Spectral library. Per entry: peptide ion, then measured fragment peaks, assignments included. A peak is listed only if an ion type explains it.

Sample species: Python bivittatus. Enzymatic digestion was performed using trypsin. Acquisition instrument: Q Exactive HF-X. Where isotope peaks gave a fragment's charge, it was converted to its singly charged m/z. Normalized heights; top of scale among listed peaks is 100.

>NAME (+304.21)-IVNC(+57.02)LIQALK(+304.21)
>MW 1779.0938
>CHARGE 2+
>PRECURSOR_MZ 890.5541
mz	relative abundance	Annotation
275.081	2	internal NC(+57.02)
305.214	20	whole tag
374.150	2	internal VNC(+57.02)
388.165	3	internal NC(+57.02)L
390.304	19	a1
418.299	42	b1
451.320	42	y1
487.234	2	internal VNC(+57.02)L
489.373	1	a2
501.249	1	internal NC(+57.02)LI
517.367	18	b2
564.405	19	y2
631.410	13	b3
635.442	22	y3
745.489	3	y4-18
746.473	8	y4-17
763.447	6	a4
763.499	22	y4
791.440	22	b4
876.527	6	a5
876.585	13	y5
904.525	28	b5
989.609	2	a6
989.676	5	y6
1000.579	1	b6-17
1017.610	27	b6
1117.671	2	a7
1128.644	2	b7-17
1145.667	20	b7
1149.700	6	y7
1216.705	19	b8
1263.743	11	y8
1301.788	2	a9
1329.791	10	b9
1362.810	12	y9
1780.101	100	precursor
Estimated confidence: secure

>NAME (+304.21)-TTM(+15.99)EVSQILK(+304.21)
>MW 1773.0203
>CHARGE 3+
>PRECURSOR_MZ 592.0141
mz	relative abundance	Annotation
169.097	2	internal VS-18
187.108	2	internal VS
198.087	2	internal SQ-18
199.181	3	internal IL-28
216.098	17	internal SQ
227.175	2	internal IL
259.075	2	internal M(+15.99)E-18
277.085	6	internal M(+15.99)E
305.214	12	whole tag
329.181	3	internal SQI
406.262	8	b1
451.320	67	y1
489.300	11	b2-18
507.310	16	b2
564.404	86	y2
590.347	5	b3-64
636.334	23	b3-18
654.346	25	b3
677.488	20	y3
719.390	24	b4-64
755.393	6	a4
765.376	6	b4-18
783.388	100	b4
788.520	4	y4-17
805.547	3	y4
818.458	7	b5-64
854.462	9	a5
882.456	24	b5
892.579	12	y5
905.490	5	b6-64
951.477	11	b6-18
969.488	16	b6
1033.551	3	b7-64
1079.536	4	b7-18
1097.546	8	b7
1146.631	1	b8-64
1210.627	2	b8
Estimated confidence: secure

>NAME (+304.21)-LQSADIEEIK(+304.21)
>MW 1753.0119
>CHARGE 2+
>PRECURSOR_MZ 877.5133
mz	relative abundance	Annotation
305.214	15	whole tag
390.303	9	a1
402.163	1	internal QSAD
418.298	25	b1
451.320	31	y1
518.364	2	a2
546.358	14	b2
564.404	12	y2
633.390	7	b3
675.439	2	y3-18
676.434	2	a4
686.418	1	b4-18
693.450	11	y3
704.427	6	b4
804.481	2	y4-18
819.453	36	b5
822.489	12	y4
904.540	1	a6
932.536	12	b6
935.573	15	y5
1033.582	1	y6-17
1050.604	8	y6
1061.581	15	b7
1121.637	5	y7
1172.605	2	b8-18
1190.622	23	b8
1208.668	9	y8
1275.719	2	a9
1303.706	15	b9
1318.722	2	y9-18
1319.709	5	y9-17
1336.730	7	y9
1754.021	100	precursor
Estimated confidence: secure

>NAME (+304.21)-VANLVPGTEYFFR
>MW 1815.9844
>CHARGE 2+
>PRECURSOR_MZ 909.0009
mz	relative abundance	Annotation
120.081	3	immonium F
136.076	2	immonium Y
158.092	2	y1-17
175.119	15	y1
238.118	2	internal PGT-18
256.129	2	internal PGT
299.171	2	internal ANL
305.161	4	y2-17
305.214	12	whole tag
322.187	2	y2
376.288	20	a1
385.171	6	internal PGTE
404.283	39	b1
452.229	2	y3-17
469.254	2	y3
475.320	11	b2
548.235	5	internal PGTEY
561.369	2	a3
589.363	24	b3
615.293	2	y4-17
632.319	16	y4
674.452	9	a4
695.304	3	internal PGTEYF
702.447	34	b4
761.361	2	y5
773.520	5	a5
784.488	2	b5-17
801.515	42	b5
862.408	2	y6
899.993	2	precursor-18(2+)
919.429	4	y7
999.457	13	y8-17
1016.483	68	y8
1115.552	17	y9
1185.681	2	b9
1228.637	10	y10
1325.651	4	y11-17
1342.679	17	y11
1413.716	43	y12
1816.990	100	precursor
Estimated confidence: secure

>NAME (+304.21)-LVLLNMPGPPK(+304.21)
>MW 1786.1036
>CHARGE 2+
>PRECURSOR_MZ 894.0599
mz	relative abundance	Annotation
155.081	3	internal PG
213.160	1	internal VL
228.134	2	internal LN
305.214	15	whole tag
341.219	2	internal LLN
390.303	12	a1
418.298	41	b1
451.320	21	y1
489.372	5	a2
517.367	44	b2
548.373	16	y2
602.456	2	a3
627.415	2	y3-18
630.451	43	b3
645.426	58	y3
702.447	20	y4
715.539	2	a4
743.535	28	b4
799.500	100	y5
829.583	6	a5
857.578	50	b5
930.540	12	y6
960.622	5	a6
988.618	32	b6
1027.559	1	y7-17
1044.584	7	y7
1125.668	1	b8-17
1142.692	7	b8
1157.668	6	y8
1270.751	4	y9
1369.828	2	y10
1787.109	23	precursor
Estimated confidence: secure

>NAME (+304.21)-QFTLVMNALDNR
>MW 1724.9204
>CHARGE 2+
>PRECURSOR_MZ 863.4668
mz	relative abundance	Annotation
112.087	2	immonium R-17
120.081	6	immonium F
158.092	3	y1-17
175.119	13	y1
272.135	11	y2-17
289.162	67	y2
305.214	10	whole tag
317.128	1	internal MNA
387.162	2	y3-17
404.189	2	y3
405.278	5	a1
433.273	18	b1
517.273	2	y4
552.344	2	a2
580.339	6	b2
588.310	2	y5
663.379	2	b3-18
681.389	8	b3
685.327	2	y6-17
702.353	3	y6
766.477	2	a4
776.463	2	b4-18
794.473	14	b4
833.393	7	y7
865.546	2	a5
893.542	18	b5
932.460	7	y8
1024.581	5	b6
1045.545	6	y9
1138.623	4	b7
1146.591	9	y10
1209.662	7	b8
1276.636	2	y11-17
1293.662	16	y11
1437.774	6	b10
1725.925	100	precursor
Estimated confidence: secure